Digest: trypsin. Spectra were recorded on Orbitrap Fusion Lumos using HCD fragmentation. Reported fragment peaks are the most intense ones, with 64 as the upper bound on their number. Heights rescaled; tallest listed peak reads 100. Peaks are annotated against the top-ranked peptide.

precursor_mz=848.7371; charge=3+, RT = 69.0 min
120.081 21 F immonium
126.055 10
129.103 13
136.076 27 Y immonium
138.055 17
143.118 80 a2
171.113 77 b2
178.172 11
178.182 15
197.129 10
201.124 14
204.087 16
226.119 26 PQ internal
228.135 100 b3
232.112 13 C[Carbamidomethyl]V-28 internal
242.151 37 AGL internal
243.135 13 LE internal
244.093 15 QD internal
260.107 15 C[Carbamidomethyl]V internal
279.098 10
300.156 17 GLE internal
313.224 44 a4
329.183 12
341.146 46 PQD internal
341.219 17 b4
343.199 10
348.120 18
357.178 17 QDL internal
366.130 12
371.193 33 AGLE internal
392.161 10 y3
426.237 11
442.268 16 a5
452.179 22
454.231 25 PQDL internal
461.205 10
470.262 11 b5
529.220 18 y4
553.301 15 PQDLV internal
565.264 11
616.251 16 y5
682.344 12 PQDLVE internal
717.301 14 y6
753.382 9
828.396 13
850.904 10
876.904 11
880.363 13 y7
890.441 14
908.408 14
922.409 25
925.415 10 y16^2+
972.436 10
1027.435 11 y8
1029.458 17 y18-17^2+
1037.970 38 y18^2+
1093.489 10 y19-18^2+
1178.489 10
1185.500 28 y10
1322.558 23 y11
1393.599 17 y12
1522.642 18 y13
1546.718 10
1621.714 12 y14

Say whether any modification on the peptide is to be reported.
Yes, it has carbamidomethylation on C21.

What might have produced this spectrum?
VAGLEPQDLVEAHGTFYTSHC[Carbamidomethyl]VN 0.99

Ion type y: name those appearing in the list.
y3, y4, y5, y6, y7, y8, y10, y11, y12, y13, y14, y16 and y18.